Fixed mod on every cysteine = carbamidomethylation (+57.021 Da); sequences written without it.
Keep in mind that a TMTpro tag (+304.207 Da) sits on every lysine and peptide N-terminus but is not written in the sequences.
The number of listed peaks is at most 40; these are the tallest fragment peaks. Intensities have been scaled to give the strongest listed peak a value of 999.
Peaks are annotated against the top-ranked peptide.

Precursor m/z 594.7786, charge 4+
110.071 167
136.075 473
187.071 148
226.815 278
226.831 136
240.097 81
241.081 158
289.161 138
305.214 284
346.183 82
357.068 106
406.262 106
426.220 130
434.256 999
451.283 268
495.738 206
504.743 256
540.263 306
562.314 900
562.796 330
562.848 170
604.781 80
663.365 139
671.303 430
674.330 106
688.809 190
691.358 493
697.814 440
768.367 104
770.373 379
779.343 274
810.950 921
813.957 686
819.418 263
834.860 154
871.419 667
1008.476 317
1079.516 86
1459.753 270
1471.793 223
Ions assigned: immonium H (110.071) | immonium Y (136.075) | GE internal (187.071) | y2 (289.161) | tag ion (305.214) | a1 (406.262) | y3 (426.220) | b1 (434.256) | y8-18^2 (495.738) | y8^2 (504.743) | y4 (540.263) | b2 (562.314) | y10^2 (604.781) | a3 (663.365) | y5 (671.303) | b3-17 (674.330) | y12-18^2 (688.809) | b3 (691.358) | y12^2 (697.814) | y6 (770.373) | y13^2 (779.343) | b4 (819.418) | y14-17^2 (834.860) | y7 (871.419) | y8 (1008.476) | y9 (1079.516)
Best match: EQEQYGEEAHTVMNHNR (0.99)
Precursor error: -1.4 ppm
Explained intensity: 68%
Backbone bonds with an ion: 14 of 16
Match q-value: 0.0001
Protein match: Putative hydrolase (Bd0407, Q6MQQ3)
Protein's organism: Bdellovibrio bacteriovorus
Order taken from the database: G6-E7, N16-R17

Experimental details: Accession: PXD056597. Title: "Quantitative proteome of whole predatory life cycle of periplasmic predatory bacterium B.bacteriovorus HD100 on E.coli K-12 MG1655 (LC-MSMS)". Organism(s): Bdellovibrio bacteriovorus HD100. Sample details: strain: HD100 and K-12 MG1655; material: cell pellet; genotype: wild type; medium: Ca/HEPES buffer. Cleaved with trypsin. Instrument used: Orbitrap Fusion Lumos.